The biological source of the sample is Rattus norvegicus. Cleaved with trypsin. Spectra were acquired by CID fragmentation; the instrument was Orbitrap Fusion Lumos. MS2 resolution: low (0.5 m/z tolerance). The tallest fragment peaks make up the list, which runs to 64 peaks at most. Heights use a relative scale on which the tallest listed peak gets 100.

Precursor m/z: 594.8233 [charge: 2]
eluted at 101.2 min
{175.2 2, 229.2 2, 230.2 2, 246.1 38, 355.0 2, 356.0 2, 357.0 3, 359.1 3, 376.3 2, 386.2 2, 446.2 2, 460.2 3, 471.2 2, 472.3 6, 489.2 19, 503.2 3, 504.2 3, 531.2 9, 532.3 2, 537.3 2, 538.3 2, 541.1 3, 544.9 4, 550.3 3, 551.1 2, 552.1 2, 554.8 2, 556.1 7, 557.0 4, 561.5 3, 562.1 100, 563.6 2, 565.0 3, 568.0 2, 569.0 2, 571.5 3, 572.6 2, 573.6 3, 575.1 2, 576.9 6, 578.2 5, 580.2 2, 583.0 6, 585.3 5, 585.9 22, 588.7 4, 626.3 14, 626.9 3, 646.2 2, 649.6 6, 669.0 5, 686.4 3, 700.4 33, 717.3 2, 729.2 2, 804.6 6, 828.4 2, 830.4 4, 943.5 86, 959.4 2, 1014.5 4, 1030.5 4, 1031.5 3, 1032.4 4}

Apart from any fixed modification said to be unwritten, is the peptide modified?
Reportable modification: yes; a TMT 6/10/11-plex tag on the N-terminus.

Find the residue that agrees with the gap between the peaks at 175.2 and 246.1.
With a residue mass of 71.0, alanine (A) matches the gap of 70.9.

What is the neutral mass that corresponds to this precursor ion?
1187.632 Da, calculated as (m/z − 1.00728) × 2.

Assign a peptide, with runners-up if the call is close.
{"[+229.1629]-ELIDQDAR": "confident, 99%"}

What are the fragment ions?
b(6) = 943.5; y(2) = 246.1; b(4) = 700.4; prec-H2O++ = 585.9; y(4) = 489.2; b(2) = 472.3; b(3) = 585.3; b(7) = 1014.5; y(7) = 830.4; b(1) = 359.1; y(6) = 717.3; b(5) = 828.4; y(4)-H2O = 471.2; y(1) = 175.2

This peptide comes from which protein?
Annexin A2 (Anxa2, Q07936), residues 189 to 196.

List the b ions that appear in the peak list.
b1, b2, b3, b4, b5, b6 and b7.

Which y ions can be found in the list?
y1, y2, y4, y6 and y7.

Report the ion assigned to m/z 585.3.
m/z 585.3 is due to b(3), that is, the first 3 residues (ELI), charge 1+.